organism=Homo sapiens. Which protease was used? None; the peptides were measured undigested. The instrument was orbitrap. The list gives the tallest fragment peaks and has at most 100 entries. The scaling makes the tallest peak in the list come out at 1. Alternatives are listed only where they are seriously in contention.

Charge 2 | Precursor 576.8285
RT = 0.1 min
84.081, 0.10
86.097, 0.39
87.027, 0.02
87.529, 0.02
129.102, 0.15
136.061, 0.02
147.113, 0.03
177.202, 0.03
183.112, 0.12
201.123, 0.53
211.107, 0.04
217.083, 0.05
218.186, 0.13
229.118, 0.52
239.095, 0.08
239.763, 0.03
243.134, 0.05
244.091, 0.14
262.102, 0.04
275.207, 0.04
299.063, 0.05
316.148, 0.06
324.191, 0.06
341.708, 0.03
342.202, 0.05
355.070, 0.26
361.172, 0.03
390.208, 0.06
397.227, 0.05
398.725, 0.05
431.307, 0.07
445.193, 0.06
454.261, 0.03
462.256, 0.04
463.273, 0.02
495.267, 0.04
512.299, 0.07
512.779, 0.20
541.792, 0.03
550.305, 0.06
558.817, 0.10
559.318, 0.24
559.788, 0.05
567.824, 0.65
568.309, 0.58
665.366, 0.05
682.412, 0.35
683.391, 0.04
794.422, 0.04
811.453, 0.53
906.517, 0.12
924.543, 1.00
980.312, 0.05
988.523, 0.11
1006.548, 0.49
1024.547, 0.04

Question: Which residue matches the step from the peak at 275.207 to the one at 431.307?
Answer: Spacing 156.100 -> arginine (R), residue mass 156.101.

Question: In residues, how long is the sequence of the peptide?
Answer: Length: 9 residues.

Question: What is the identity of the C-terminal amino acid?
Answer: K, that is, lysine.

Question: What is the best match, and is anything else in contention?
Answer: EVIENHRKK, probability 99%

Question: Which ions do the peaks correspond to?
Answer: 924.543: y7, 567.824: precursor-H2O^2+, 568.309: precursor-NH3^2+, 201.123: a2, 811.453: y6, 229.118: b2, 1006.548: b8, 86.097: immonium L/I, 682.412: y5, 129.102: y1-H2O, 244.091: EN internal, 906.517: y7-H2O, 988.523: b8-H2O, 84.081: immonium K-NH3, 512.299: y8^2+, 431.307: y3, 324.191: b3-H2O, 342.202: b3, 397.227: y6-H2O^2+, 243.134: IE internal, 794.422: y6-NH3, 211.107: b2-H2O, 495.267: b8-NH3^2+, 275.207: y2, 341.708: y5^2+, 147.113: y1, 454.261: y7-NH3^2+

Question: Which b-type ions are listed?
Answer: b2, b3 and b8.

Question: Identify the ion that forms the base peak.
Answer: The peak at m/z 924.543 belongs to y7, i.e. the last 7 residues (IENHRKK), charge 1+.

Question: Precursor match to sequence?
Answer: Calc. m/z 576.8278, error +1.2 ppm.